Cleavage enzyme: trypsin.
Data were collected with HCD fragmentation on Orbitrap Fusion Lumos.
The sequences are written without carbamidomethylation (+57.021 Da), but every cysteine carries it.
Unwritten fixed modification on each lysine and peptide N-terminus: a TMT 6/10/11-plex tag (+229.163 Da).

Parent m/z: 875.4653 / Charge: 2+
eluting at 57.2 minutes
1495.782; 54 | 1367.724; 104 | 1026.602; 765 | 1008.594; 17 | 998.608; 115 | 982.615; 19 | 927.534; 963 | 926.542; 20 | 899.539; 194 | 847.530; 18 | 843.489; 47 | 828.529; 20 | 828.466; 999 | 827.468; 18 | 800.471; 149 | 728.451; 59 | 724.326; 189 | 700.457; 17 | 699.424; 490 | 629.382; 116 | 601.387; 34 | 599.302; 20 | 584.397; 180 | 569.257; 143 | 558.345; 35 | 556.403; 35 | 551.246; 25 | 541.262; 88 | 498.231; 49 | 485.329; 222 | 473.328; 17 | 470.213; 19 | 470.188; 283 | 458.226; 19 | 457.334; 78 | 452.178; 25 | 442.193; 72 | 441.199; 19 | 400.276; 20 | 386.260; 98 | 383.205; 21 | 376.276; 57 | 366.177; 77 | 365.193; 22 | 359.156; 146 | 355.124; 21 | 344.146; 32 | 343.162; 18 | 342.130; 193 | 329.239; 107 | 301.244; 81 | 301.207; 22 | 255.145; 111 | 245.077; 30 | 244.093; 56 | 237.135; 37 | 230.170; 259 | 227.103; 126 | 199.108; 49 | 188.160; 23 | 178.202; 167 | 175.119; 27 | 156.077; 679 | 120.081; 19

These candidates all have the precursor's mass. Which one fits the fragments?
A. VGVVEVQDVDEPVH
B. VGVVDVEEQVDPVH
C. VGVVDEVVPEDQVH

C, i.e. VGVVDEVVPEDQVH. b and y ions with a match: 7 for A, 9 for B and 15 for C.

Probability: 99%
Ion assignments:
156.077: y1
199.108: int(PE-CO)
227.103: int(PE)
230.170: tag ion
237.135: y2-H2O
244.093: int(DQ)
245.077: int(DE)
255.145: y2
301.244: a1
329.239: b1
342.130: int(PED)
343.162: int(DQV)
344.146: int(VDE)
365.193: y3-H2O
366.177: y3-NH3
383.205: y3
386.260: b2
441.199: int(VPED)
457.334: a3
470.188: int(PEDQ)
485.329: b3
498.231: y4
556.403: a4
569.257: int(PEDQV)
584.397: b4
699.424: b5
724.326: y6
800.471: a6
828.466: b6
899.539: a7
927.534: b7
998.608: a8
1008.594: b8-H2O
1026.602: b8
1367.724: b11
1495.782: b12